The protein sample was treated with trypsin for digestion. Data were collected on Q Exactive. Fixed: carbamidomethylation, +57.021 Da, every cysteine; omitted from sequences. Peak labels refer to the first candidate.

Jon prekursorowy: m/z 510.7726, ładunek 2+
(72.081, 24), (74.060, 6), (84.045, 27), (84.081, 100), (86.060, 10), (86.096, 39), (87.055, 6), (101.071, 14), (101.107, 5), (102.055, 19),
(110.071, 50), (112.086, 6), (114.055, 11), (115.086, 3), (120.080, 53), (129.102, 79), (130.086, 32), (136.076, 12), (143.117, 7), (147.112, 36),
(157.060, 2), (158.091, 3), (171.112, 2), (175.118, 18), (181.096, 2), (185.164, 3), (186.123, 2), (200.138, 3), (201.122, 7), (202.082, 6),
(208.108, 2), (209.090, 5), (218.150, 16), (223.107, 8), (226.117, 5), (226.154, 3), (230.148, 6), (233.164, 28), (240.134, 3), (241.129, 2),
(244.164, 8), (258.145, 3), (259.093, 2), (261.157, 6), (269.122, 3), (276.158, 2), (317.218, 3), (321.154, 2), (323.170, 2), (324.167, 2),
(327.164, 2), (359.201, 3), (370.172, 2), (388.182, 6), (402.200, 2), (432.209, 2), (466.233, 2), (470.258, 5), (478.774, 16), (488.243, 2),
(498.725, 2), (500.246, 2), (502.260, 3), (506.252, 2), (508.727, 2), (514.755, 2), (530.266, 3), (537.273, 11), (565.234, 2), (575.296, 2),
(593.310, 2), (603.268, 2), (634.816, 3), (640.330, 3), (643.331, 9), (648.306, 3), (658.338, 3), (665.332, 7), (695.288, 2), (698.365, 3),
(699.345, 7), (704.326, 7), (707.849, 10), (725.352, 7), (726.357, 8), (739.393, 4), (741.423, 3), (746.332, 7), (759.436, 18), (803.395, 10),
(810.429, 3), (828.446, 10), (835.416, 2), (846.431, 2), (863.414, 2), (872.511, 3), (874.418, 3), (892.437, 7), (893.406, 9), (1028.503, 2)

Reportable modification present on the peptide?
Yes, specifically oxidation on M4.

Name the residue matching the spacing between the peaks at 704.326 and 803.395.
With a residue mass of 99.068, valine (V) matches the gap of 99.069.

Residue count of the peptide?
Length: 9 residues.

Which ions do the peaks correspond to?
y1 +K (147.11); y2 +A (218.15); y3 +V (317.22); y7 (835.42); y8 +G (892.44); b2 +KG (186.12); b6 (704.33); b7 +V (803.40); b7^2 (402.20); b8 +A (874.42); y1-18 (129.10); y1-17 (130.09); y2-18 (200.14); y2-17 (201.12); y6-64 (658.34); y8-64 (828.45); b6-64 (640.33); b7-64 (739.39); b8-64 (810.43); a1 (101.11); a8 (846.43); precursor-64^2 (478.77); precursor-17^2 (502.26); immonium V (72.08); immonium E-18 (84.05); immonium K-17 (84.08); immonium L/I (86.10); immonium E (102.06)

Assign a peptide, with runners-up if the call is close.
KGLM(ox)EEVAK [secure]

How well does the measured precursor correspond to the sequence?
theoretical_mz=510.7733; error=-1.5 ppm.

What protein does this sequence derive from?
Large ribosomal subunit protein eL24 (MEDL_51854, A0A8S3U0X8), residues 61 to 69.